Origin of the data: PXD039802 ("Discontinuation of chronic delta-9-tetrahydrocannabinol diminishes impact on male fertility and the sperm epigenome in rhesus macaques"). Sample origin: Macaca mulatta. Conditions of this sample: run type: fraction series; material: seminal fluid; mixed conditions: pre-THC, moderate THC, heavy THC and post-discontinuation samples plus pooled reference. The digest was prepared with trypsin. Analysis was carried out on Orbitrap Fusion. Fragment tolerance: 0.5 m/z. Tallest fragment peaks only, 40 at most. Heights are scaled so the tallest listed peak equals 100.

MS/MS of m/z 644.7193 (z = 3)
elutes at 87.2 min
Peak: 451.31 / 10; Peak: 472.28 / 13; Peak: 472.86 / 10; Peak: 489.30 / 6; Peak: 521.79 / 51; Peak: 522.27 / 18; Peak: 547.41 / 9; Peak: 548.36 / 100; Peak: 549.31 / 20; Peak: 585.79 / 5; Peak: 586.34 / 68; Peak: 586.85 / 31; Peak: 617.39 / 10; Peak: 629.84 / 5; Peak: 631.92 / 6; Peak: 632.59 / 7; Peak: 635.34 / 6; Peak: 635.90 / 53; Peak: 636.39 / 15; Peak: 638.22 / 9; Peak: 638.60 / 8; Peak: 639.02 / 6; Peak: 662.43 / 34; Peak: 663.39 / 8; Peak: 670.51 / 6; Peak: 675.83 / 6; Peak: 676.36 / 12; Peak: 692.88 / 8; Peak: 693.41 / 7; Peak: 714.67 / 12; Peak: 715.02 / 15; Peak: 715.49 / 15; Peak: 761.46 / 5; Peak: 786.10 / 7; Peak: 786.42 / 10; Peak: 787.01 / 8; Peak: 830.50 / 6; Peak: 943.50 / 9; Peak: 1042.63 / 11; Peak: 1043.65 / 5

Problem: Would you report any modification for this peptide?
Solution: Yes, the following: a TMTpro tag on the N-terminus and a TMTpro tag on K12.

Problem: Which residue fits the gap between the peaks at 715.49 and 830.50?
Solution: The residue matching the gap of 115.01 is aspartate (D), residue mass 115.03.

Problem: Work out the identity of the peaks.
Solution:
* 451.31 = y1
* 548.36 = y2
* 662.43 = y3
* 761.46 = y4
* 489.30 = b2
* 715.49 = b4
* 830.50 = b5
* 943.50 = b6
* 472.28 = b6^2
* 1042.63 = b7
* 521.79 = b7^2
* 635.90 = b9^2
* 692.88 = b10^2
* 586.34 = b3 or b8^2
* 549.31 = y2 M+1
* 663.39 = y3 M+1
* 1043.65 = b7 M+1

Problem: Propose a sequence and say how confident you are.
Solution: (tmtpro)-ALPEDLVEVNPK(tmtpro) (firm)

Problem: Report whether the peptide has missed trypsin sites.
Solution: No.

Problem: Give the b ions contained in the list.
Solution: b2, b4, b5, b6, b7, b9 and b10.

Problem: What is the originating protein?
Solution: Lymphocyte cytosolic protein 1 (LCP1, F7HQU5), residues 608 to 619; it is shared, with other genes numbering 1.